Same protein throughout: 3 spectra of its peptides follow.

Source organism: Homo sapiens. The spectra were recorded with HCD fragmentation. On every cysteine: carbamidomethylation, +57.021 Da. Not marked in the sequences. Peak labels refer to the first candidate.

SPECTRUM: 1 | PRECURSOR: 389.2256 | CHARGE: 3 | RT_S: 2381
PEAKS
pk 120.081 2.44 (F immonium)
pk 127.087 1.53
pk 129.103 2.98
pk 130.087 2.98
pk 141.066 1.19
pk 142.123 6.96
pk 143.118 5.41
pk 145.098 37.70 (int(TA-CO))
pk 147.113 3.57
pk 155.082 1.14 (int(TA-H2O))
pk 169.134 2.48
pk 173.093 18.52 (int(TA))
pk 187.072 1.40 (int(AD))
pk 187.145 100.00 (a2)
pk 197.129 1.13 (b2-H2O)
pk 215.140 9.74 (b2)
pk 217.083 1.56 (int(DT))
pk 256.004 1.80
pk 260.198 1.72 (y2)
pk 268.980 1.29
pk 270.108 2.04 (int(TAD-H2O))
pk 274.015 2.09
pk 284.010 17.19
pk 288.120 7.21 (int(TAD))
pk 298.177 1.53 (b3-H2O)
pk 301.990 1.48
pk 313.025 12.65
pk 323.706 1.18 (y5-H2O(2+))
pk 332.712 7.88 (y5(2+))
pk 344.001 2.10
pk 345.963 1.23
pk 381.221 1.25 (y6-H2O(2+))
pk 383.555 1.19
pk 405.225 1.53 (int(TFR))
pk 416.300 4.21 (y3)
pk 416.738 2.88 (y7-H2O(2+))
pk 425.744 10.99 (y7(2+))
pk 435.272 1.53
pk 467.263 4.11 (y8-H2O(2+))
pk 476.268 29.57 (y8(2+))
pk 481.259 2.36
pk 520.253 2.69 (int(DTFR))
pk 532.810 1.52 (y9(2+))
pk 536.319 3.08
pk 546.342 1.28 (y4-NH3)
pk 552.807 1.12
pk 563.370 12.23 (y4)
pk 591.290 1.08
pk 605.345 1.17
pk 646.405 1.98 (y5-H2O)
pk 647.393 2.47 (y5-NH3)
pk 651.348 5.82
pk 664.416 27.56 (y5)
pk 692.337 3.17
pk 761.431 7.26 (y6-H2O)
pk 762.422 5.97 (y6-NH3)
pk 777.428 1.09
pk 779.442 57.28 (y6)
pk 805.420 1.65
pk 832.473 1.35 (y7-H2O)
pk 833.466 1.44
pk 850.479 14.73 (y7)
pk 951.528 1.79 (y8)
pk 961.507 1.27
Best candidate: TITADTFRKL
Assignment confidence: confident
Runners-up: n/a

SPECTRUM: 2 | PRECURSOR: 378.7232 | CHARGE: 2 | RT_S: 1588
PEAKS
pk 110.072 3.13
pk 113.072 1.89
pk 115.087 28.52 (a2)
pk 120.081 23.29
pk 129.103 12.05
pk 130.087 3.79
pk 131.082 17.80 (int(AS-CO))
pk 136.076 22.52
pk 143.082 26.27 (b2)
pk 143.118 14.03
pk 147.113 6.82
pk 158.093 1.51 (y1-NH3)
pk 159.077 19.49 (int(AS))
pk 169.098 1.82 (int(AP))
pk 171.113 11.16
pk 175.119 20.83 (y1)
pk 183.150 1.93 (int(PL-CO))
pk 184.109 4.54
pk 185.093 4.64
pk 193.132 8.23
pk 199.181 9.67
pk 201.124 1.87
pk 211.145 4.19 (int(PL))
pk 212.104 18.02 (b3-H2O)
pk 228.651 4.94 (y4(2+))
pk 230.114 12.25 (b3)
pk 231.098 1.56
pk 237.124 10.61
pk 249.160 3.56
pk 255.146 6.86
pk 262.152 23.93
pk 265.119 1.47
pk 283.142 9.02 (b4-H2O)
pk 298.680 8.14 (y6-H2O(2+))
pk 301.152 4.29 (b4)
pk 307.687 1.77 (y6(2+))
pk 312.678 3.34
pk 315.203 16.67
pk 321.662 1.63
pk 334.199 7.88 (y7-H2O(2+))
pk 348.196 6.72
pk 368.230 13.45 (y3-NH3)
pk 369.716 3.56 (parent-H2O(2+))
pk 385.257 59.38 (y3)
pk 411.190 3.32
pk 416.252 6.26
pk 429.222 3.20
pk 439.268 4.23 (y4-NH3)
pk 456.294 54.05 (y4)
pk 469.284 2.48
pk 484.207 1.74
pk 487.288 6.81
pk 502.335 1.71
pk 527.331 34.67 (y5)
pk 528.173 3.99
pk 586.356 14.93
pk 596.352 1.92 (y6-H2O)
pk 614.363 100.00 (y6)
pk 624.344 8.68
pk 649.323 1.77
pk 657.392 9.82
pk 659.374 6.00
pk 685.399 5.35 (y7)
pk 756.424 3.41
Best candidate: AASAAPLR
Assignment confidence: confident
Runners-up: n/a

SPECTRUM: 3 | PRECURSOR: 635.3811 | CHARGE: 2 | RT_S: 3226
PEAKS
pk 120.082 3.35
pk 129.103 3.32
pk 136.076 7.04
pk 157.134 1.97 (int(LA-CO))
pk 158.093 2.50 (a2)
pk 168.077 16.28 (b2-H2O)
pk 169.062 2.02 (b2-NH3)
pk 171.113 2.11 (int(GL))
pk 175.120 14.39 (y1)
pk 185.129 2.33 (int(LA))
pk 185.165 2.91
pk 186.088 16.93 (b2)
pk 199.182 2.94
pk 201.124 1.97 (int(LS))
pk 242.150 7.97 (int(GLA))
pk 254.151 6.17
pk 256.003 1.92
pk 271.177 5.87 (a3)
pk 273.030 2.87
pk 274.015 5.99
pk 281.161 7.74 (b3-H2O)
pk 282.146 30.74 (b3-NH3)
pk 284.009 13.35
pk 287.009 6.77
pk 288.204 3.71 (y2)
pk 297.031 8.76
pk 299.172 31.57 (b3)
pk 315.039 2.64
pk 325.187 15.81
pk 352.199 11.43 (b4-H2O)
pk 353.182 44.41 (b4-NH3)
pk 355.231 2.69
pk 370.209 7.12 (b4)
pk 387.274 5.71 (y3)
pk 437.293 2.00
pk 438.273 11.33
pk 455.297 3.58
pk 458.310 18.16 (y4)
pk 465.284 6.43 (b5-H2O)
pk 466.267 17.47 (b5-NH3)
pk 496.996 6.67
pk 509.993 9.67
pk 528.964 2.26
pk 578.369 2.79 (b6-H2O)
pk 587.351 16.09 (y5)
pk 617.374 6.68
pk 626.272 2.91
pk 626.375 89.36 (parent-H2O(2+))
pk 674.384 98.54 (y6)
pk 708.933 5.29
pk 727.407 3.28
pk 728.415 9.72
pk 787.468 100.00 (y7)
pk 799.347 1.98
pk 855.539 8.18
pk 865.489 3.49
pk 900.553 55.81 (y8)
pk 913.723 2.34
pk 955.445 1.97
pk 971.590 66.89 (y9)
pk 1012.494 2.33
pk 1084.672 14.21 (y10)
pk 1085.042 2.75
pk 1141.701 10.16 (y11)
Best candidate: QGLALLSEAVLR
Assignment confidence: confident
Runners-up: n/a

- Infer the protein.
  Erythropoietin (EPO, P01588).

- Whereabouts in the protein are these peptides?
  QGLALLSEAVLR (92-103), AASAAPLR (151-158), TITADTFRKL (159-168).

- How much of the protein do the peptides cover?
  Together they cover 30 out of 193 residues (16%).